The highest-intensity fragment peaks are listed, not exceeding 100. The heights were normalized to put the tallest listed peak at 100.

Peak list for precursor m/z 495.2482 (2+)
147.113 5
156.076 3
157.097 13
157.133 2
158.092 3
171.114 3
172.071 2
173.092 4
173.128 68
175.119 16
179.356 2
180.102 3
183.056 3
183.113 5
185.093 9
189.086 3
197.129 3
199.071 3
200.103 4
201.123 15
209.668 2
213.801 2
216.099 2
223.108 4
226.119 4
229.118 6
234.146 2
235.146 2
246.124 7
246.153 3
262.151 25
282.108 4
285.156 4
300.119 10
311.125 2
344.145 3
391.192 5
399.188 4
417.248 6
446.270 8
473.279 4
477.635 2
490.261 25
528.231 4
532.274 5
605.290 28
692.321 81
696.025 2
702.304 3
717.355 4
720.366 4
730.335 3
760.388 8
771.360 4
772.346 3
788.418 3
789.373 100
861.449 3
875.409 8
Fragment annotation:
175.119 → y1 +R
262.151 → y2 +S
391.192 → y3 +E
490.261 → y4 +V
605.290 → y5 +D
692.321 → y6 +S
789.373 → y7 +P
201.123 → b2 +SL
158.092 → y1-NH3
771.360 → y7-H2O
772.346 → y7-NH3
183.113 → b2-H2O
173.128 → a2
157.097 → int. PS-CO
185.093 → int. PS
229.118 → int. VE
282.108 → int. PSD-H2O
300.119 → int. PSD
344.145 → int. DVE
399.188 → int. PSDV
528.231 → int. PSDVE
Possible identities:
- SLPSDVESR | confident, 99%
Mods: none | Mass error: -0.7 ppm | Matched intensity: 76% | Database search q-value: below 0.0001 | Protein match: DNA-directed RNA polymerase I subunit RPA49 (POLR1E, Q9GZS1) | Residues: 262-270 | Taxon: Homo sapiens | Measured neutral mass: 988.482 Da | Order not shown by the fragments: S1-L2

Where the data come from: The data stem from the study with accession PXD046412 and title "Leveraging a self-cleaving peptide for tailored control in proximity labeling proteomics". The material is from Homo sapiens. Conditions of this sample: material: cells; extract: streptavidin pull-down of biotinylated proteins. Proteolytic enzyme: trypsin. MS used: Q Exactive HF. These are deconvoluted peaks, so an ion of higher charge, the precursor included, can appear at its 1+ m/z.